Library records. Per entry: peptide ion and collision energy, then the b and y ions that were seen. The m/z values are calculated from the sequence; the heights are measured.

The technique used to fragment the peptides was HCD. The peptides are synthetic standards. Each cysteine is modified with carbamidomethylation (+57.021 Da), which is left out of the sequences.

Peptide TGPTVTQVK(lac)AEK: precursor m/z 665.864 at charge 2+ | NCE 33
(147.11,15%)(y1) (159.08,5%)(b2) (256.13,7%)(b3) (276.16,6%)(y2) (347.19,13%)(y3)
(357.18,3%)(b4) (456.25,4%)(b5) (547.31,23%)(y4) (586.83,28%)(y10²⁺) (615.34,3%)(y11²⁺)
(646.38,16%)(y5) (774.44,17%)(y6) (875.48,100%)(y7) (974.55,42%)(y8) (1075.60,27%)(y9)
(1172.65,6%)(y10)

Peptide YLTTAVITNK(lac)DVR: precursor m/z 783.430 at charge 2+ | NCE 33
(175.12,17%)(y1) (274.19,39%)(y2) (277.15,31%)(b2) (378.20,10%)(b3) (389.21,6%)(y3)
(459.26,2%)(y7²⁺) (550.29,5%)(b5) (589.33,4%)(b10²⁺) (589.33,4%)(y4) (649.36,3%)(b6)
(703.37,18%)(y5) (804.42,72%)(y6) (917.51,100%)(y7) (1016.57,86%)(y8) (1087.61,49%)(y9)
(1188.66,41%)(y10) (1289.71,53%)(y11) (1402.79,1%)(y12)

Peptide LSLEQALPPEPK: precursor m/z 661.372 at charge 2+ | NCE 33
(147.11,50%)(y1) (201.12,61%)(b2) (244.17,16%)(y2) (314.21,39%)(b3) (373.21,32%)(y3)
(443.25,3%)(b4) (470.26,8%)(y4) (567.31,100%)(y5) (642.35,4%)(b6) (680.40,11%)(y6)
(751.43,14%)(y7) (879.49,13%)(y8) (949.54,5%)(b9) (1008.54,12%)(y9) (1208.65,4%)(y11)

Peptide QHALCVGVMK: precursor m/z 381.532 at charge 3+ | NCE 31
(147.11,57%)(y1) (189.11,3%)(y3²⁺) (217.63,2%)(y4²⁺) (225.63,4%)(b4²⁺) (266.12,16%)(b2)
(267.16,7%)(y5²⁺) (278.15,60%)(y2) (305.64,6%)(b5²⁺) (337.16,30%)(b3) (347.17,1%)(y6²⁺)
(377.22,11%)(y3) (383.69,1%)(b7²⁺) (433.22,15%)(b8²⁺) (434.24,100%)(y4) (450.25,36%)(b4)
(507.76,1%)(y9²⁺) (533.31,41%)(y5) (610.28,23%)(b5) (693.34,8%)(y6) (709.35,1%)(b6)
(766.37,2%)(b7) (806.43,1%)(y7) (865.43,1%)(b8) (877.46,1%)(y8)

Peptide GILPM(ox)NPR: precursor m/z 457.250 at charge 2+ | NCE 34
(171.11,50%)(b2) (175.12,27%)(y1) (272.17,8%)(y2) (284.20,5%)(b3) (315.66,89%)(y5²⁺)
(372.20,4%)(y6²⁺) (386.21,13%)(y3) (533.25,15%)(y4) (630.30,100%)(y5) (743.39,5%)(y6)

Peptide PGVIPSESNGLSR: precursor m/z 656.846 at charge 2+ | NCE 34
(155.08,21%)(b2) (175.12,8%)(y1) (254.15,55%)(b3) (367.23,5%)(b4) (375.24,1%)(y3)
(473.73,5%)(y9²⁺) (633.33,4%)(y6) (849.41,6%)(y8) (946.46,100%)(y9) (1059.54,9%)(y10)
(1158.61,2%)(y11) (1215.63,5%)(y12)